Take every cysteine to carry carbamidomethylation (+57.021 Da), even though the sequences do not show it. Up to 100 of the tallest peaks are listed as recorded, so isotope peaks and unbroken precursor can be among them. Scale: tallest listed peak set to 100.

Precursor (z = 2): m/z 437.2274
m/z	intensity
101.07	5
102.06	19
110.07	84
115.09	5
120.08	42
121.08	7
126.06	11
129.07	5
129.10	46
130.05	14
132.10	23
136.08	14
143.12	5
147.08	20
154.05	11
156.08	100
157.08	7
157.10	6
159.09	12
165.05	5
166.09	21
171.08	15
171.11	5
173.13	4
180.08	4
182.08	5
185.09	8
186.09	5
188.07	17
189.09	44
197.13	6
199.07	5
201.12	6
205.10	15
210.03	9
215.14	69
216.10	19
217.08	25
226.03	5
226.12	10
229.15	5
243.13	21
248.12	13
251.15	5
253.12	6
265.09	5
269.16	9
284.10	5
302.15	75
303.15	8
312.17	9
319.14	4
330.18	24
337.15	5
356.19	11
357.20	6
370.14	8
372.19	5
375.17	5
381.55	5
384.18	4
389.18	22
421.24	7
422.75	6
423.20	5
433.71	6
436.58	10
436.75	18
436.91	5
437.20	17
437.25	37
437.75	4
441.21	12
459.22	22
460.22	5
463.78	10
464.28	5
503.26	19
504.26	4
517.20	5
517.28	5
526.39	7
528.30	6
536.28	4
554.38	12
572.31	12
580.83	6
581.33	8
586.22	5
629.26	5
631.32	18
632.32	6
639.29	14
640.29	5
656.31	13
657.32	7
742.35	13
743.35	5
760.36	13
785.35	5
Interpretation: LENKSPW (prob. 0.99)
Modified residues: none; Monoisotopic mass: 872.4392 Da; Intensity explained: 28%; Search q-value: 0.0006; Neutral mass: 872.440 Da; Order not fixed by the main ion series: none
Marked peaks:
  102.06 imm. E
  159.09 imm. W
  205.10 y1
  215.14 a2
  243.13 b2
  302.15 y2
  303.15 y2 isotope
  312.17 int NKS-H2O
  330.18 int NKS
  372.19 int ENK
  389.18 y3
  459.22 int ENKS
  460.22 int ENKS isotope
  517.28 y4
  572.31 b5
  631.32 y5
  632.32 y5 isotope
  742.35 y6-H2O
  743.35 y6-H2O isotope
  760.36 y6

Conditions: The material is from Homo sapiens. Peptides were produced with chymotrypsin as the protease. Fragmentation was carried out by HCD, with Q Exactive Plus as the instrument.